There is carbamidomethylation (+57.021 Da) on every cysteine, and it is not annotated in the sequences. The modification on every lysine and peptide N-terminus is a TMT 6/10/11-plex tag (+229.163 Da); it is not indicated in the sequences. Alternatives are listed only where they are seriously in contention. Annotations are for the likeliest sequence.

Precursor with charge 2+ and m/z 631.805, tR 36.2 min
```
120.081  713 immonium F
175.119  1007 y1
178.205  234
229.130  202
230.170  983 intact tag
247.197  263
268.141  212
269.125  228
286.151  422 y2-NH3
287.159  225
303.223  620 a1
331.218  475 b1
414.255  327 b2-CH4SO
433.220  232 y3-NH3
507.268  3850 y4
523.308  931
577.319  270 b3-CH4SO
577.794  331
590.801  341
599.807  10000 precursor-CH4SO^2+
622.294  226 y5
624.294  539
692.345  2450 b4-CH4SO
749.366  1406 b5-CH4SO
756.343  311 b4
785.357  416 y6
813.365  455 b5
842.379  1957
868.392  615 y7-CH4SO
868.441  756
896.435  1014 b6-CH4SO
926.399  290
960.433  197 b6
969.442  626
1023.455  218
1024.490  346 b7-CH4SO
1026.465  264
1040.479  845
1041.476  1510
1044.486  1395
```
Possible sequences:
1) TM[Oxidation]YDGFQR	very high, 99%
Modified residues: oxidation on M2
Calculated monoisotopic mass: 1261.5964 Da
Explained intensity: 70%
Backbone bonds with an ion: 7 of 7
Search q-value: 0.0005
Source protein: Long-chain-fatty-acid--CoA ligase 1 (Acsl1, P41216)
Protein positions: 92-99
Neutral mass: 1261.595 Da
Residues the ladder does not order: none

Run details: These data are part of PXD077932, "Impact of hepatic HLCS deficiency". The sample was obtained from Mus musculus. Experimental condition: run type: fraction series; material: liver; genotype: Hlcs floxed; time: 24 h fasted; tmt mix: eGFP-injected control and iCre-injected Hlcs liver knockout; fraction: 22. Digestion: trypsin. MS instrument: Orbitrap Fusion Lumos | fragmentation: HCD.